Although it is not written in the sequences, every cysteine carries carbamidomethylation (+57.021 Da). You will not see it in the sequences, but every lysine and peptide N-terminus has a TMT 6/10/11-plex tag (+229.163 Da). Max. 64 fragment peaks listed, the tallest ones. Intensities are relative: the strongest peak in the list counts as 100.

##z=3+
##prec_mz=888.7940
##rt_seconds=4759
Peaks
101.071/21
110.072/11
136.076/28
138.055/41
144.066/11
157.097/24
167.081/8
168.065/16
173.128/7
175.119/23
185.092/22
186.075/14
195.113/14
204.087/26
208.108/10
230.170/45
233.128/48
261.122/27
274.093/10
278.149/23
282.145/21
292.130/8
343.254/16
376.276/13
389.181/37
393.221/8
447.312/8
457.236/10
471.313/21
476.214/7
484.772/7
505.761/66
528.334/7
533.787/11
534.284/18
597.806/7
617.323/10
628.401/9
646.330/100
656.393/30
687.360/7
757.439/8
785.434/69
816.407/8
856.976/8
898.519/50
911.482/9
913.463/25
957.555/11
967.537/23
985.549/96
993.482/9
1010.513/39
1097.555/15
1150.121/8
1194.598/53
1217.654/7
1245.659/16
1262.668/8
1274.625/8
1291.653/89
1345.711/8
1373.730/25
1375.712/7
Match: LQGQELSPYQPPSPPAQTGFHR
Chance of being right: 99%
PTMs: only the fixed ones | Formula: C117[13C]4H183N32[15N]O35 | Explained intensity: 80% | Cleavages seen: 15 of 21 | Observed mass: 2663.360 Da | Order not fixed by the main ion series: P8-Y9, A16-H21
Annotated peaks: {"101.071": "Imm-Q", "110.072": "Imm-H", "136.076": "Imm-Y", "157.097": "internal SP-CO", "167.081": "internal SP-H2O", "175.119": "y1", "185.092": "internal SP", "195.113": "internal PP", "230.170": "intact tag", "233.128": "internal PY-CO", "261.122": "internal PY", "282.145": "internal PPS", "292.130": "internal YQ", "343.254": "b1", "389.181": "internal PYQ", "457.236": "y8^2", "471.313": "b2", "476.214": "internal SPYQ", "505.761": "y9^2", "528.334": "b3", "597.806": "y11^2", "628.401": "a4", "646.330": "y12^2", "656.393": "b4", "757.439": "a5", "785.434": "b5", "816.407": "y7", "898.519": "b6", "913.463": "y8", "957.555": "a7", "967.537": "b7-H2O", "985.549": "b7", "993.482": "y9-NH3", "1010.513": "y9", "1097.555": "y10", "1194.598": "y11", "1245.659": "b9", "1274.625": "y12-NH3", "1291.653": "y12", "1373.730": "b10"}

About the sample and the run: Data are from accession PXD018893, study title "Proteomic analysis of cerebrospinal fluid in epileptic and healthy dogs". The sample was obtained from Canis lupus familiaris. Sample conditions: material: cerebrospinal fluid. Digest: trypsin. For these measurements the instrument was Q Exactive Plus.